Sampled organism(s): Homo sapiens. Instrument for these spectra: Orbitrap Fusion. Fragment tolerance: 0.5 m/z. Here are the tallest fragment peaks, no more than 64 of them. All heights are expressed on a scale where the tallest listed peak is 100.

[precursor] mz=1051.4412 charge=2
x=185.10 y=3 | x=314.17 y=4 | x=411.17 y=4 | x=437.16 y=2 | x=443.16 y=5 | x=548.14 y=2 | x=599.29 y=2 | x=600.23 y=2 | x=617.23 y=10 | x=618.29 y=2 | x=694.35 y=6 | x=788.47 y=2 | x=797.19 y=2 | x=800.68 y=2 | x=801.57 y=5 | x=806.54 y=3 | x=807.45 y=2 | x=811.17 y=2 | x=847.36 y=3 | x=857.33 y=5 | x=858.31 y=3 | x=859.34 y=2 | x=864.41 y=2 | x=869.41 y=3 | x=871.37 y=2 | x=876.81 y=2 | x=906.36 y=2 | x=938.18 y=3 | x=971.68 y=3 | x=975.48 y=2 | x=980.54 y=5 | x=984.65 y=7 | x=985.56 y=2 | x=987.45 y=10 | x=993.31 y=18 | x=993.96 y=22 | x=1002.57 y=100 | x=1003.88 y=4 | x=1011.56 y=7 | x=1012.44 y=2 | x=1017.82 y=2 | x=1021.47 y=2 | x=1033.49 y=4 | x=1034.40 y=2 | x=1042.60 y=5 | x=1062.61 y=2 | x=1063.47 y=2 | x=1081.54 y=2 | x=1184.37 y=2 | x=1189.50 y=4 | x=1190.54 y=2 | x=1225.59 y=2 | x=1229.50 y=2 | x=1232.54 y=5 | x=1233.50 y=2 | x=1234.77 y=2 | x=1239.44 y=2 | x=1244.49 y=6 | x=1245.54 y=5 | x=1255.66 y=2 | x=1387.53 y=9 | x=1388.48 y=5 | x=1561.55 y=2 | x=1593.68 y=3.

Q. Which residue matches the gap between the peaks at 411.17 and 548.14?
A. The peaks are 136.97 apart, matching histidine (H) with residue mass 137.06.

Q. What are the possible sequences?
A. ER[+10.0083]DHS[+79.9663]PTPSVFNSDEER[+10.0083]
Posterior probability: 0.95

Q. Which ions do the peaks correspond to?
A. y_1 at 185.10, y_2 at 314.17, b_3 at 411.17, y_3 at 443.16, b_4 at 548.14, b_5-H3PO4 at 617.23, b_5-H3PO4 isotope at 618.29, y_12++ at 694.35, y_7 at 906.36, y_8-H2O at 987.45, b_8-NH3 at 993.31, p-H3PO4++ at 1002.57, p-H2O++ at 1042.60, y_10 at 1189.50, y_10 isotope at 1190.54, b_11-H3PO4 at 1245.54, y_12 at 1387.53, y_12 isotope at 1388.48, y_14-H3PO4 at 1593.68